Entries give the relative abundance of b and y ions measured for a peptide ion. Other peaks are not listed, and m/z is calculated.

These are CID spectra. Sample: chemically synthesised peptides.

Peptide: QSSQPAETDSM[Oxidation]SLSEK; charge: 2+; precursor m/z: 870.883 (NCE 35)
- 1310.578 (rel. 100) [y12]
- 655.793 (rel. 53) [y12^2]
- 1013.446 (rel. 49) [y9]
- 1142.488 (rel. 23) [y10]
- 912.398 (rel. 15) [y8]
- 797.371 (rel. 14) [y7]
- 710.339 (rel. 9) [y6]
- 363.187 (rel. 9) [y3]
- 431.188 (rel. 8) [b4]
- 563.304 (rel. 7) [y5]
- 1213.525 (rel. 6) [y11]
- 763.338 (rel. 5) [y14^2]
- 728.321 (rel. 5) [b7]
- 1525.669 (rel. 4) [y14]
- 944.396 (rel. 3) [b9]
- 719.822 (rel. 3) [y13^2]
- 1378.579 (rel. 3) [b13]
- 1438.637 (rel. 2) [y13]
- 303.130 (rel. 2) [b3]
- 476.271 (rel. 2) [y4]
- 806.854 (rel. 2) [y15^2]
- 599.278 (rel. 2) [b6]
- 1178.463 (rel. 2) [b11]
- 1594.654 (rel. 1) [b15]
- 1465.611 (rel. 1) [b14]
- 276.155 (rel. 1) [y2]
- 528.241 (rel. 1) [b5]
- 1612.701 (rel. 1) [y15]
- 1031.428 (rel. 1) [b10]
- 571.748 (rel. 1) [y10^2]
- 1265.495 (rel. 1) [b12]
- 607.266 (rel. 1) [y11^2]
- 507.226 (rel. 1) [y9^2]

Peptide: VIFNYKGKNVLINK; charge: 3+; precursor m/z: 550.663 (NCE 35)
- 719.414 (rel. 100) [y12^2]
- 775.956 (rel. 12) [y13^2]
- 645.880 (rel. 7) [y11^2]
- 213.160 (rel. 5) [b2]
- 532.798 (rel. 5) [b9^2]
- 588.859 (rel. 4) [y10^2]
- 487.324 (rel. 4) [y4]
- 700.435 (rel. 3) [y6]
- 637.334 (rel. 2) [b5]
- 752.438 (rel. 2) [b13^2]
- 507.327 (rel. 2) [y9^2]
- 586.392 (rel. 1) [y5]
- 443.279 (rel. 1) [y8^2]
- 885.552 (rel. 1) [y8]
- 374.240 (rel. 1) [y3]
- 638.874 (rel. 1) [b11^2]
- 261.156 (rel. 1) [y2]
- 474.271 (rel. 1) [b4]
- 950.546 (rel. 1) [b8]
- 695.416 (rel. 1) [b12^2]
- 582.332 (rel. 1) [b10^2]
- 1064.589 (rel. 1) [b9]
- 475.777 (rel. 1) [b8^2]
- 360.228 (rel. 1) [b3]
- 350.721 (rel. 1) [y6^2]
- 414.769 (rel. 1) [y7^2]
- 244.166 (rel. 1) [y4^2]
- 1013.647 (rel. 1) [y9]
- 822.451 (rel. 1) [b7]
- 765.429 (rel. 1) [b6]
- 828.530 (rel. 1) [y7]
- 411.729 (rel. 1) [b7^2]
- 1176.710 (rel. 1) [y10]
- 1290.753 (rel. 1) [y11]
- 383.218 (rel. 1) [b6^2]
- 1276.741 (rel. 1) [b11]
- 1163.657 (rel. 1) [b10]
- 1389.825 (rel. 1) [b12]

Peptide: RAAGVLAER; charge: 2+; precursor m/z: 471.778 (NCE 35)
- 768.436 (rel. 100) [b8]
- 175.119 (rel. 64) [y1]
- 786.447 (rel. 48) [y8]
- 639.394 (rel. 41) [b7]
- 568.357 (rel. 38) [b6]
- 715.410 (rel. 24) [y7]
- 455.272 (rel. 20) [b5]
- 358.208 (rel. 12) [y7^2]
- 644.373 (rel. 10) [y6]
- 488.283 (rel. 8) [y4]
- 375.199 (rel. 5) [y3]
- 587.351 (rel. 3) [y5]
- 356.204 (rel. 3) [b4]
- 228.140 (rel. 3) [b5^2]
- 228.146 (rel. 3) [b2]
- 304.162 (rel. 2) [y2]
- 299.183 (rel. 2) [b3]
- 320.200 (rel. 2) [b7^2]
- 284.682 (rel. 1) [b6^2]
- 294.179 (rel. 1) [y5^2]